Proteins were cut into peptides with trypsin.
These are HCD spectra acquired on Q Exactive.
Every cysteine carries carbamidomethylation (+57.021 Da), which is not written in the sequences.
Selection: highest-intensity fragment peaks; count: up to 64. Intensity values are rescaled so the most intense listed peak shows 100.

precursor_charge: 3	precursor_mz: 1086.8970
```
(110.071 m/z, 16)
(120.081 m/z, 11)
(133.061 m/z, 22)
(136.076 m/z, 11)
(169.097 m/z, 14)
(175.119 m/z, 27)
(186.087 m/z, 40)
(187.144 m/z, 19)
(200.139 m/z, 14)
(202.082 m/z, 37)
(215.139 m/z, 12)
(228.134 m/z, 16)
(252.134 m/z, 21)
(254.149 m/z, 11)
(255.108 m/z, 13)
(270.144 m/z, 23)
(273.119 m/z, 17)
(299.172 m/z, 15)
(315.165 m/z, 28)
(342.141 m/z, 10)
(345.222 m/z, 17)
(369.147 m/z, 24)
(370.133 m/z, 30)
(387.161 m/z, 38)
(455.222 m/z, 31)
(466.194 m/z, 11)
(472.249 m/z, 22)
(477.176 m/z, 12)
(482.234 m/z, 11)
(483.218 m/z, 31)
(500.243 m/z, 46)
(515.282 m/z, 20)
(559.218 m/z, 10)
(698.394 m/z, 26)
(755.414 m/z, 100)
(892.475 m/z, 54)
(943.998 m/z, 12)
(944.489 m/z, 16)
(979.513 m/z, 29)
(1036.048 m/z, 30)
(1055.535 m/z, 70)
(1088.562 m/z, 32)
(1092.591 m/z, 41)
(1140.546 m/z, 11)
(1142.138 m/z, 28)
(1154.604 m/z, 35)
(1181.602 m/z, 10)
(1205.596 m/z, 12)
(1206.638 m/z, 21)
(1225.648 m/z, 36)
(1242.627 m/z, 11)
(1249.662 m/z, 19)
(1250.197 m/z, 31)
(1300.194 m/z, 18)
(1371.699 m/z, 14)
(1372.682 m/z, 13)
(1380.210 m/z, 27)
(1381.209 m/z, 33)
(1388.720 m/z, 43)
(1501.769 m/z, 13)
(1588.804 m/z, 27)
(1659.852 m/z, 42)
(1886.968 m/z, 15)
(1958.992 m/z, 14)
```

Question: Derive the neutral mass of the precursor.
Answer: A neutral mass of 3257.669 Da follows from (m/z − 1.00728) × 3.

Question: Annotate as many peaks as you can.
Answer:
m/z 755.414: y7
m/z 1055.535: y9
m/z 892.475: y8
m/z 500.243: b5
m/z 1388.720: y12
m/z 1659.852: y15
m/z 1092.591: y20^2
m/z 186.087: b2
m/z 387.161: b4
m/z 202.082: internal NS
m/z 1225.648: y11
m/z 1154.604: y10
m/z 483.218: b5-NH3
m/z 370.133: b4-NH3
m/z 1036.048: y19^2
m/z 979.513: y18^2
m/z 315.165: internal SNI
m/z 1142.138: y21^2
m/z 1380.210: y25^2
m/z 175.119: y1
m/z 1588.804: y14
m/z 698.394: y6
m/z 369.147: b4-H2O
m/z 472.249: a5
m/z 1249.662: y23^2
m/z 1300.194: y24^2
m/z 273.119: b3
m/z 110.071: immonium H
m/z 228.134: internal NI
m/z 299.172: internal LAN
m/z 1886.968: y17
m/z 200.139: internal NI-CO
m/z 1371.699: y12-NH3
m/z 255.108: b3-H2O
m/z 1501.769: y13
m/z 1372.682: b13
m/z 943.998: y17^2
m/z 477.176: internal CTSQ
m/z 136.076: immonium Y
m/z 482.234: b5-H2O

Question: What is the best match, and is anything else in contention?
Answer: ANSNICTSQVLLANIASLYAVYHGPQGLQR (prob. 0.99)